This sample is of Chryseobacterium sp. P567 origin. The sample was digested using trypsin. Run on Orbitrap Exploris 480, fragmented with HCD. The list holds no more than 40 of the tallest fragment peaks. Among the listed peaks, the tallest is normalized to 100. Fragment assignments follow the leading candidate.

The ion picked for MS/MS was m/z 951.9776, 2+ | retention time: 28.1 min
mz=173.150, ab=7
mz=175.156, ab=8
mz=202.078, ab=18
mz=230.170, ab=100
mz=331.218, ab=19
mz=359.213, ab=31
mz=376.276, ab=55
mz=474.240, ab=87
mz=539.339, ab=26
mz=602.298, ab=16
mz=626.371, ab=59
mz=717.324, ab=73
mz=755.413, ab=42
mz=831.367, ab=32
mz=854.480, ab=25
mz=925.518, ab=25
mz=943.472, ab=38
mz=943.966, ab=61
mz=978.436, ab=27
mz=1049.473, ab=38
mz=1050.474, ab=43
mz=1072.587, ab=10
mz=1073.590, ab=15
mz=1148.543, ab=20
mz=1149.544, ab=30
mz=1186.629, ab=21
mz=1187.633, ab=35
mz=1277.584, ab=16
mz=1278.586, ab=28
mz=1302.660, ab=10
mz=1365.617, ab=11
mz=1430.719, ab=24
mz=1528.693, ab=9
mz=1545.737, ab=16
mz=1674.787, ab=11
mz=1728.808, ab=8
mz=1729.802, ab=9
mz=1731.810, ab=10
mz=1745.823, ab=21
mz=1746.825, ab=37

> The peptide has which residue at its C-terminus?
Lysine (K)

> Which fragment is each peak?
y1 +K(+229.16)	376.28
y2 +Y	539.34
y3 +S	626.37
y4 +E	755.41
y5 +V	854.48
y6 +A	925.52
y7 +F	1072.59
y8 +N	1186.63
b1 +(+229.16)-E	359.21
b2 +D	474.24
b3 +Q	602.30
b4 +D	717.32
b5 +N	831.37
b6 +F	978.44
b7 +A	1049.47
b8 +V	1148.54
b9 +E	1277.58
a1	331.22
parent-NH3++	943.47
intact tag	230.17
parent-NH3++ isotope	943.97
b7 isotope	1050.47

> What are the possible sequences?
- (+229.16)-EDQDNFAVESYK(+229.16) (very strong)

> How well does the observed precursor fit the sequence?
The calculated m/z is 951.9779, so the error is -0.3 ppm.

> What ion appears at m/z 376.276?
The peak at m/z 376.276 belongs to y1, i.e. the last residue (K), charge 1+.

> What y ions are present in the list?
y1, y2, y3, y4, y5, y6, y7 and y8.

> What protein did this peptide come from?
acetyl-CoA C-acetyltransferase (AOB46_12965, A0A0N1KTL0, Chryseobacterium indologenes), residues 172 to 183.